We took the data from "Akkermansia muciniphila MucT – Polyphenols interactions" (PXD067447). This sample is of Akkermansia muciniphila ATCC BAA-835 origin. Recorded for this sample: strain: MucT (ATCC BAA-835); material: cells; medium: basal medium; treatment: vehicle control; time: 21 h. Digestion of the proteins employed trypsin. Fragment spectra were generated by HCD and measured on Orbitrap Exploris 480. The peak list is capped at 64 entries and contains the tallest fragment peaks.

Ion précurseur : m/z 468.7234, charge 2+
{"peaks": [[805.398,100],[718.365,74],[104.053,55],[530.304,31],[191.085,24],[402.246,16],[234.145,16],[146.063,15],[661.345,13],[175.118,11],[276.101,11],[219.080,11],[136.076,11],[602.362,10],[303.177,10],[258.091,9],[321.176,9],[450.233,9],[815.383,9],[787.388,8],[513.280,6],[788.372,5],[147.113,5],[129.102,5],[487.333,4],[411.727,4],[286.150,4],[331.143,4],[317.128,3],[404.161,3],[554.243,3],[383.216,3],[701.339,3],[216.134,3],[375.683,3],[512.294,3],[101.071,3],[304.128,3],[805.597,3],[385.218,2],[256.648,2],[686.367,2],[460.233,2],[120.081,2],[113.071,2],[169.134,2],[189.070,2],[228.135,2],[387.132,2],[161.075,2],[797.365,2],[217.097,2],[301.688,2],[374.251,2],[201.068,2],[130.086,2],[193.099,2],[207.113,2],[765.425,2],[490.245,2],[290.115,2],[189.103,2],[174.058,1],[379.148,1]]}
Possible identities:
1. MSGMQVQR - very high
Chemical formula: C36H65N13O12S2; Calculated mass: 935.4317 Da; Error: +0.6 ppm; Intensity explained: 73%; Backbone bonds with an ion: 7 of 7; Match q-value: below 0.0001; Source protein: 2-isopropylmalate synthase (leuA, B2ULC1)
Peaks accounted for: 101.07 (Q immonium) | 104.05 (M immonium) | 161.08 (internal-GM-28) | 175.12 (y1) | 189.07 (internal-GM) | 191.09 (a2) | 201.07 (b2-18) | 219.08 (b2) | 228.14 (internal-QV) | 258.09 (b3-18) | 276.10 (b3) | 286.15 (y2-17) | 303.18 (y2) | 317.13 (internal-GMQ) | 385.22 (y3-17) | 402.25 (y3) | 404.16 (internal-SGMQ) | 512.29 (y4-18) | 513.28 (y4-17) | 530.30 (y4) | 661.35 (y5) | 701.34 (y6-17) | 718.37 (y6) | 787.39 (y7-18) | 788.37 (y7-17) | 805.40 (y7)
Probably co-isolated: DGYDLARK/2 at m/z 469.24, with 147.11 (y1) | 374.25 (y3) | 487.33 (y4) | 602.36 (y5) | 765.43 (y6)